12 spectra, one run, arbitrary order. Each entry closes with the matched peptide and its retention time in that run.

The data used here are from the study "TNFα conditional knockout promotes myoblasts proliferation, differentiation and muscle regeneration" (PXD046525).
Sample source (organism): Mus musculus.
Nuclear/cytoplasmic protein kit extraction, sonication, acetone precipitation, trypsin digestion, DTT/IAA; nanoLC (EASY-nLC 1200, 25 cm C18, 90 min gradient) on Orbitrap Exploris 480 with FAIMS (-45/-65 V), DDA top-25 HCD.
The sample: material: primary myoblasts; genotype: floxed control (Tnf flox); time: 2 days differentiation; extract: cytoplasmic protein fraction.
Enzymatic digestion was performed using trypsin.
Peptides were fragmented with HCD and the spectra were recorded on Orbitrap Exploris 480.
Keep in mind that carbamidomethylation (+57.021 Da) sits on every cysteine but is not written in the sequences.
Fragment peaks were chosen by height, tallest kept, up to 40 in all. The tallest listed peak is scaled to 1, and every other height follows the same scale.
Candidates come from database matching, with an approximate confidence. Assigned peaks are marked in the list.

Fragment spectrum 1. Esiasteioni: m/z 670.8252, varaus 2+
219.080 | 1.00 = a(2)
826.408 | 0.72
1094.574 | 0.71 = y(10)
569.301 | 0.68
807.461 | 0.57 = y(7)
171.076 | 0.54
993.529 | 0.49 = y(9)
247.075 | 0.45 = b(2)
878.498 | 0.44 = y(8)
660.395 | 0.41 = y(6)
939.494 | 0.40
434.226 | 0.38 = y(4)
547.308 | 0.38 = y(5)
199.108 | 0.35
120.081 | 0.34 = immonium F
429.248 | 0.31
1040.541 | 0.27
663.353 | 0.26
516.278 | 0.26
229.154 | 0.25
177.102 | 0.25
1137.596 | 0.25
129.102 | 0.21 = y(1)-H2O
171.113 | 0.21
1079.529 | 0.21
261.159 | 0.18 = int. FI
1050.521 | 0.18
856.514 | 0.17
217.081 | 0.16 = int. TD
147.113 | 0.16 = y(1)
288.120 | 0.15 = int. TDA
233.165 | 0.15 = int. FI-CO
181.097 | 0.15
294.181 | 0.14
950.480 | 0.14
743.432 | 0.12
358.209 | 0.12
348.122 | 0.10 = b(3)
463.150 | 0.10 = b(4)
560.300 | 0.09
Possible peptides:
#1 DMTDAFILSAEK, 99%
Looks chimeric with: GFPTIYFSPANK [z=2] - 429.25 (y(4)) | 516.28 (y(5)) | 826.41 (b(7)) | 939.49 (y(8)) | 1040.54 (y(9)) | 1137.60 (y(10))
Retention time: 68.7 min

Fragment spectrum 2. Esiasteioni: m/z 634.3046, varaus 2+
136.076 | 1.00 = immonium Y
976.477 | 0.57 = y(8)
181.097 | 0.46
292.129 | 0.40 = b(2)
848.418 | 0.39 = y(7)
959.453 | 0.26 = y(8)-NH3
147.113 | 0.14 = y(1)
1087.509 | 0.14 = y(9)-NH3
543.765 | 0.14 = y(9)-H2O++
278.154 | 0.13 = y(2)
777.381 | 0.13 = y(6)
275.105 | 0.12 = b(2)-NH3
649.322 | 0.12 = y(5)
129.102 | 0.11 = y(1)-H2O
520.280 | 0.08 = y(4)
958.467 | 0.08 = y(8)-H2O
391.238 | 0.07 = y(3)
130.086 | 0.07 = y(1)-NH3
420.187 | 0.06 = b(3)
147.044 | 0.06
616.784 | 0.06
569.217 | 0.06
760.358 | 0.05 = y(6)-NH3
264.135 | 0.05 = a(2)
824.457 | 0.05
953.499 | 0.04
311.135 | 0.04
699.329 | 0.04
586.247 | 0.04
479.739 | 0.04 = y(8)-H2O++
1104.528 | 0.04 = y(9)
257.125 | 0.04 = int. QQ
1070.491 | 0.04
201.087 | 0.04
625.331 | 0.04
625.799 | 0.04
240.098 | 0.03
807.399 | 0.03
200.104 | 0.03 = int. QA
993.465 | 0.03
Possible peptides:
#1 YQQAQEEIMK, 99%
Retention time: 18.4 min

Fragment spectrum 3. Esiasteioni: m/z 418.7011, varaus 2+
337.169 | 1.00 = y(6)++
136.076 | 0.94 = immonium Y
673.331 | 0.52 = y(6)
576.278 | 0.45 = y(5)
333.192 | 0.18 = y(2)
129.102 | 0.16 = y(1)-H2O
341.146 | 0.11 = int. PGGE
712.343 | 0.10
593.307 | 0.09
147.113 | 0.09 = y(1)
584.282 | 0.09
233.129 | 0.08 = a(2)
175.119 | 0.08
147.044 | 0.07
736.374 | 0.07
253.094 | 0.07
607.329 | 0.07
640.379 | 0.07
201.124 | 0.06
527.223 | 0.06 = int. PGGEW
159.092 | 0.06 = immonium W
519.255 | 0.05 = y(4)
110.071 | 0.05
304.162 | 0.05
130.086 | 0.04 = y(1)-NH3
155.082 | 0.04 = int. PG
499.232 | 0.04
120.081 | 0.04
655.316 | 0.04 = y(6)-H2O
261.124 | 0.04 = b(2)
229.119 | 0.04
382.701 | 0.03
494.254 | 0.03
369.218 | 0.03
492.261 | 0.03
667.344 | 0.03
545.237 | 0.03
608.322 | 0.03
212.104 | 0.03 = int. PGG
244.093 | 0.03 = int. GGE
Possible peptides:
#1 YPGGEWK, 99%
Retention time: 18.7 min

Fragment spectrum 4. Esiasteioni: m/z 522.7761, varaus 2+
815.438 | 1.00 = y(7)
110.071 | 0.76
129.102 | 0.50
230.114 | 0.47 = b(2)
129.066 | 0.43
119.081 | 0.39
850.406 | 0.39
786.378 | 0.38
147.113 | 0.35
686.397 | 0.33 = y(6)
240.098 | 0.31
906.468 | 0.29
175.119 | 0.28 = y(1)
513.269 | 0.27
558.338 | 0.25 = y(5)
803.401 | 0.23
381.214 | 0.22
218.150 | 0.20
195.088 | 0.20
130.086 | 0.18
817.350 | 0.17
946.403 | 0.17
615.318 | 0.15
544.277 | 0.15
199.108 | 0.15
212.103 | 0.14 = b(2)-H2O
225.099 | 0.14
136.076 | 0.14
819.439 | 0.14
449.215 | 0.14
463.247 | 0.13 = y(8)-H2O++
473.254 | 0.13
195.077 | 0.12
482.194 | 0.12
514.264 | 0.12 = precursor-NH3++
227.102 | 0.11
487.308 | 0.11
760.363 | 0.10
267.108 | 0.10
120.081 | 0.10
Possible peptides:
#1 TQEQAQALR, 99%
Looks chimeric with: EQGNAYYAK [z=2] - 147.11 (y(1)) | 218.15 (y(2)) | 381.21 (y(3)) | 544.28 (y(4)) | 615.32 (y(5)) | 786.38 (y(7))
Retention time: 9.9 min

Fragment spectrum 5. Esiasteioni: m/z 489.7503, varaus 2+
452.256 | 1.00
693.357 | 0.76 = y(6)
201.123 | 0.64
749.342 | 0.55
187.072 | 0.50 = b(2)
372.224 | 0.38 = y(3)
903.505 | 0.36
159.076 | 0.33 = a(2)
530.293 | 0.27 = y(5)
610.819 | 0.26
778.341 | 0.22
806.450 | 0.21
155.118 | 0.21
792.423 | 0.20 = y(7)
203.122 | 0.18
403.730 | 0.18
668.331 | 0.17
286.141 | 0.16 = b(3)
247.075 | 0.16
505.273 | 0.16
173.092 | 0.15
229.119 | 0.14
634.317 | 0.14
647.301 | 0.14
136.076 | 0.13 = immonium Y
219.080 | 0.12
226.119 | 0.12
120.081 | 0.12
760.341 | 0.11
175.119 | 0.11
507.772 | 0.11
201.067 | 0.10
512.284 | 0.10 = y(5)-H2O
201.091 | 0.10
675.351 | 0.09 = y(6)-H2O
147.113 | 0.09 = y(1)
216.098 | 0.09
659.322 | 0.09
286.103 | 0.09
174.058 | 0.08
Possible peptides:
#1 DAVYGTPQK, 99%
Retention time: 11.9 min

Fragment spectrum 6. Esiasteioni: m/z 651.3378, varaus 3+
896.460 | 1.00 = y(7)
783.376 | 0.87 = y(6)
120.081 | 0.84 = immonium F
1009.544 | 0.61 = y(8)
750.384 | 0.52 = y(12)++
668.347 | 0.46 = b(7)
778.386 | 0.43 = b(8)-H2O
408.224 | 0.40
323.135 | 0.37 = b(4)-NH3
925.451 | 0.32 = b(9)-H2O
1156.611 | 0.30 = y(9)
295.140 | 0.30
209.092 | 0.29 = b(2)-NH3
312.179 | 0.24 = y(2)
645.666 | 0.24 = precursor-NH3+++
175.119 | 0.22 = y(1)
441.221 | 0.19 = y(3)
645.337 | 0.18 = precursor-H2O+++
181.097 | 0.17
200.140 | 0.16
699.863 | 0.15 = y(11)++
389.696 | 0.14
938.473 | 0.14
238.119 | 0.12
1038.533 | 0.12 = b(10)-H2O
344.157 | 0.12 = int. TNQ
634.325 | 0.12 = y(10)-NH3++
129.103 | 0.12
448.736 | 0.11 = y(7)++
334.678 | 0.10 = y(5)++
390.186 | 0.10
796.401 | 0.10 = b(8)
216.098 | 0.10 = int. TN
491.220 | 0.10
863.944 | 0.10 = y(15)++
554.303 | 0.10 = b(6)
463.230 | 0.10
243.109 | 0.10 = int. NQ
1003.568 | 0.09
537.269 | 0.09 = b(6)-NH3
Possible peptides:
#1 QPGGITNQFLLDNLEHR, 99%
Retention time: 66.2 min

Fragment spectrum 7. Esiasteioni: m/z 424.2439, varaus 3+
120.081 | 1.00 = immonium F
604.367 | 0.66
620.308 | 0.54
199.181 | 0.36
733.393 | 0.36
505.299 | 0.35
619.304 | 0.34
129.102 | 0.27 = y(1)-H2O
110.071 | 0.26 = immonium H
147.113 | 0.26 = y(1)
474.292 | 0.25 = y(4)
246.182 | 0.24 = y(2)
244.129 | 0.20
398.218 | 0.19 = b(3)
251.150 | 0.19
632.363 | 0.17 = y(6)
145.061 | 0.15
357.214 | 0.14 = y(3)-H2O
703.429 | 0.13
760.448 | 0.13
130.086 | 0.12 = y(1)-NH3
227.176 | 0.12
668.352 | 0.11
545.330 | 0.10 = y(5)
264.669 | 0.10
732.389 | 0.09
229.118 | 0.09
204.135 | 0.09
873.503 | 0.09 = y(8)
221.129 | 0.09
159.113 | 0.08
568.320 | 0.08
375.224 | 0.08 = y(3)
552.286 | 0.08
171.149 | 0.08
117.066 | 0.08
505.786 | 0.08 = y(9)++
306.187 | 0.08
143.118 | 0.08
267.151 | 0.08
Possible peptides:
#1 FLHLQSAVEVK, 99%
Retention time: 43.1 min

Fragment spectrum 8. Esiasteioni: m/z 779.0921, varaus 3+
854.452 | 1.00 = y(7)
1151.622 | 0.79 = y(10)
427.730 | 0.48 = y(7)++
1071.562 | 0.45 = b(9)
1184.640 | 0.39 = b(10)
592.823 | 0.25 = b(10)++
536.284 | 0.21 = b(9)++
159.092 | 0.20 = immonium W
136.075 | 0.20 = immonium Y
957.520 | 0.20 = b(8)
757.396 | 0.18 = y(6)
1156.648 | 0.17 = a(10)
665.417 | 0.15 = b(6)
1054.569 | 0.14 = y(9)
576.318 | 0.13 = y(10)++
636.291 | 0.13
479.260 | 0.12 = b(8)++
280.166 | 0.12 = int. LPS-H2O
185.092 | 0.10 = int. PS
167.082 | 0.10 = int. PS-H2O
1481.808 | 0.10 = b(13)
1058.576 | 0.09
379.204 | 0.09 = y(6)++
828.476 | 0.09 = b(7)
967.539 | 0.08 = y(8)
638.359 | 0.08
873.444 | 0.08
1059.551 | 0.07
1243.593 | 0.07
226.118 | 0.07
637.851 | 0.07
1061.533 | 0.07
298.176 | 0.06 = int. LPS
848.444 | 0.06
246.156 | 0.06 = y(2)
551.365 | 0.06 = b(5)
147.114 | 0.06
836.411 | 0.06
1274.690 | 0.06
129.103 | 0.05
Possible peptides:
#1 RPALLNYENLPSLPPVWEAR, 99%
Retention time: 82.0 min

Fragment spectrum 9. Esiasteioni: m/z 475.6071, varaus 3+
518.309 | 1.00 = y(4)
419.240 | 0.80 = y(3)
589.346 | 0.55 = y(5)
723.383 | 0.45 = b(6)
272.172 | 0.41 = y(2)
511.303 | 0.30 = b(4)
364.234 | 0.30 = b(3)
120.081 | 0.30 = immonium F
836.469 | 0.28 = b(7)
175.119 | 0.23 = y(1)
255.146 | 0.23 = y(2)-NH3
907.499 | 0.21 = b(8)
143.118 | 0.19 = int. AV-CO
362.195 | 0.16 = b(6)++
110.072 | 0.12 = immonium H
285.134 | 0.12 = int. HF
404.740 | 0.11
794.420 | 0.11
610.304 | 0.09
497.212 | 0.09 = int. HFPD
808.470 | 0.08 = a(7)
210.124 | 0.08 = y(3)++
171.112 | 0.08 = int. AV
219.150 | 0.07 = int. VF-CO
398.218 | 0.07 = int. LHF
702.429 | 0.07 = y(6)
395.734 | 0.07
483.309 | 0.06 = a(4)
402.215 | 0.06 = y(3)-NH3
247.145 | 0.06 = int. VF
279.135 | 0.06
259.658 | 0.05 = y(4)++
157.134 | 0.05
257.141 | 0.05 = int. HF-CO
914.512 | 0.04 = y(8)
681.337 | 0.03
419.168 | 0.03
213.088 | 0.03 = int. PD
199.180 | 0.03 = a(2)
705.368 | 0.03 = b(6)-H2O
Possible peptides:
#1 LLHFPDLAVFPR, 99%
Retention time: 81.2 min

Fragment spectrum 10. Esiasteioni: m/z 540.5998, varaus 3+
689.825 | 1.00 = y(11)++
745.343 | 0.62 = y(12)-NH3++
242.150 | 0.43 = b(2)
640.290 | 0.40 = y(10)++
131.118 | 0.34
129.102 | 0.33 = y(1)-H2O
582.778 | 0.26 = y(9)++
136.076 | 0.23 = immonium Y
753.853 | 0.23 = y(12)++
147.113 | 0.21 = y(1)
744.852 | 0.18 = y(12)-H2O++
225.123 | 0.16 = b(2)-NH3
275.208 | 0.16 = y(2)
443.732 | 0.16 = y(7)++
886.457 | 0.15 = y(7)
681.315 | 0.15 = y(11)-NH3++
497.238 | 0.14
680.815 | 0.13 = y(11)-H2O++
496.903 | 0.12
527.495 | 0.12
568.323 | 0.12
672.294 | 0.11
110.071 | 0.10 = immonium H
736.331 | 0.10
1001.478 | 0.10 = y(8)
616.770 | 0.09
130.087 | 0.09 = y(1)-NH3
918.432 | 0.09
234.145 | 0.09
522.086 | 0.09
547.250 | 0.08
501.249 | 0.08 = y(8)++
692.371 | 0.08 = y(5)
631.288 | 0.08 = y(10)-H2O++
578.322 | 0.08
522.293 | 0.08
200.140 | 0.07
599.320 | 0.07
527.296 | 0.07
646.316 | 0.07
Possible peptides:
#1 IQVDYDGHCKEKK, 99%
Retention time: 8.6 min

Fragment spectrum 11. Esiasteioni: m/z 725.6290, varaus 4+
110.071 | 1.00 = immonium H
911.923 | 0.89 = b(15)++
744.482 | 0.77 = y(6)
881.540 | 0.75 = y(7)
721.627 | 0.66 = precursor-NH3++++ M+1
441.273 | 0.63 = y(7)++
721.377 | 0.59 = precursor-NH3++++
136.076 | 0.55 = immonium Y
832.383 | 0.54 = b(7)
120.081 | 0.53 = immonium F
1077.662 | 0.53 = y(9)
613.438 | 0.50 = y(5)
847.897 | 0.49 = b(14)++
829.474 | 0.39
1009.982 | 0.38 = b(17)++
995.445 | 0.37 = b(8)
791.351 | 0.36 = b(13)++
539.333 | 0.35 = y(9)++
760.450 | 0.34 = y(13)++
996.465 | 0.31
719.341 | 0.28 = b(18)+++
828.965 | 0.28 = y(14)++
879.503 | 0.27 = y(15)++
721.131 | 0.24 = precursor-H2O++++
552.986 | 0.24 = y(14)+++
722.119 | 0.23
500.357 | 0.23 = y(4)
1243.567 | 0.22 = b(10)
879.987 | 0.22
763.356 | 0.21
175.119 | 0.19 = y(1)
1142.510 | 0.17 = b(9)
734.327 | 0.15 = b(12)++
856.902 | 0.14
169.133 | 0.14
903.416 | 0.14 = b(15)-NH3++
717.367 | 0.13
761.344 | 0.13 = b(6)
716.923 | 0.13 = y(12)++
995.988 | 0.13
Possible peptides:
#1 RICEMAAYFTHSNLQPVHMILVLR, 99%
Retention time: 79.3 min

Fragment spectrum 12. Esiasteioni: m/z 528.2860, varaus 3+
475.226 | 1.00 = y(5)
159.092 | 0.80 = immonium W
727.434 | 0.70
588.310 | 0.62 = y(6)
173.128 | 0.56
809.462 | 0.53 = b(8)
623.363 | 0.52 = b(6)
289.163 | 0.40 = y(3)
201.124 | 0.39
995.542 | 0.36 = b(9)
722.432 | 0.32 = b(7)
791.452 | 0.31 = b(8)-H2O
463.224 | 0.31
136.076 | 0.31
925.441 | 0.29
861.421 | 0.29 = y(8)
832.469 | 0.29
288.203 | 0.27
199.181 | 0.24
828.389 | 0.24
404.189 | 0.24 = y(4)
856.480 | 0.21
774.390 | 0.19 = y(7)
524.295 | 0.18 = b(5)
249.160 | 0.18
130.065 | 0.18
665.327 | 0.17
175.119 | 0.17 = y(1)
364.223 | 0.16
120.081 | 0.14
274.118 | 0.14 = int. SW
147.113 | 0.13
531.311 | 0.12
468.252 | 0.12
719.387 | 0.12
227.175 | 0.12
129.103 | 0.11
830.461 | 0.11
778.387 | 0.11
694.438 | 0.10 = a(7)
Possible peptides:
#1 RPQAAVVSWLADGGR, 99%
Retention time: 54.5 min